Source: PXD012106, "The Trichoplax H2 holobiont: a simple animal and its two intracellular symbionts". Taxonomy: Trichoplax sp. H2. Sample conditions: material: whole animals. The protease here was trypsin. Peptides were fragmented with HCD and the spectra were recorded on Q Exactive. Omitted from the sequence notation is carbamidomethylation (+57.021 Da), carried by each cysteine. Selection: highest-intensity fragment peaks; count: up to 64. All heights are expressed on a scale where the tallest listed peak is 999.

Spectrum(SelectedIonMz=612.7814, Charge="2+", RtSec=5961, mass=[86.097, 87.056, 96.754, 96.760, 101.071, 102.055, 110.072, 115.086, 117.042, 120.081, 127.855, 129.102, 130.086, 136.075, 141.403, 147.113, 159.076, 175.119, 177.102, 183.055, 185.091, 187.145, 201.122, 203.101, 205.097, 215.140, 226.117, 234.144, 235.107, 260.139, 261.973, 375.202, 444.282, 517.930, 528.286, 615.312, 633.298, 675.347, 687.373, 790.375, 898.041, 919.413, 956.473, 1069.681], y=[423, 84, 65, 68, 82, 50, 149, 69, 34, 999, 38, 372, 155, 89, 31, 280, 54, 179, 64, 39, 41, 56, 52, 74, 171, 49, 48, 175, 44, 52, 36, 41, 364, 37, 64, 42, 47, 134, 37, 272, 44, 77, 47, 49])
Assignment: FGTEDCAPLSK
Chance of being right: 0.99
Modified residues: only the fixed ones | Molecular formula: C52H81N13O19S | Explained intensity: 68% | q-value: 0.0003 | Protein: Fatty acid synthase (TRIADDRAFT_34034, B3SDM5) | Order not shown by the fragments: F1-G2, C6-A7, P8-L9
Ions assigned: 147.113 [y1 +K], 234.144 [y2 +S], 444.282 [y4 +PL], 675.347 [y6 +CA], 790.375 [y7 +D], 919.413 [y8 +E], 205.097 [b2 +FG], 129.102 [y1-H2O], 130.086 [y1-NH3], 177.102 [a2], 159.076 [internal GT], 201.122 [internal LS], 86.097 [imm. L/I], 102.055 [imm. E], 120.081 [imm. F]